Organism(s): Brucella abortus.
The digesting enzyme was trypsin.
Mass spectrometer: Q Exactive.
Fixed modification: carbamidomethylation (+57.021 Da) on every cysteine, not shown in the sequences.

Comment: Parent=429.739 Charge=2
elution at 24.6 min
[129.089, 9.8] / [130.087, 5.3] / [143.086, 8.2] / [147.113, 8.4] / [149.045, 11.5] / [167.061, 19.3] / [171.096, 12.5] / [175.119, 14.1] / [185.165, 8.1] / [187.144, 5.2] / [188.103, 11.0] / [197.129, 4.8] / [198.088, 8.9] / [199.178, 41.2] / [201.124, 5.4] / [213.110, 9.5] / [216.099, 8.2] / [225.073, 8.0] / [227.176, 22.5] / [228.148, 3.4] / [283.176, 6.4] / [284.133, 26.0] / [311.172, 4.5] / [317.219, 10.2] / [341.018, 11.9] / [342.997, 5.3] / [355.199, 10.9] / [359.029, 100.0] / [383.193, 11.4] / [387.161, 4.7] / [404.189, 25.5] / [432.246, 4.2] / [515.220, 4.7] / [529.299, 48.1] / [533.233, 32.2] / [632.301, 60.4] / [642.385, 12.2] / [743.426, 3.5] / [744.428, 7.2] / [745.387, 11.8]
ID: LLVEGGDR
Probability: 99%
Molecular formula: C36H63N11O13; Backbone bonds with an ion: 5 of 7; From protein: Transcriptional regulator, TetR family (BruAb1_1377, Q57CC6); Residues: 30-37; Protein's organism: Brucella abortus; Observed mass: 857.463 Da; Order not fixed by the main ion series: G5-D7
Peak annotations: 175.12: y_1, 404.19: y_4, 533.23: y_5, 632.30: y_6, 745.39: y_7, 227.18: b_2, 387.16: y_4-NH3, 515.22: y_5-H2O, 199.18: a_2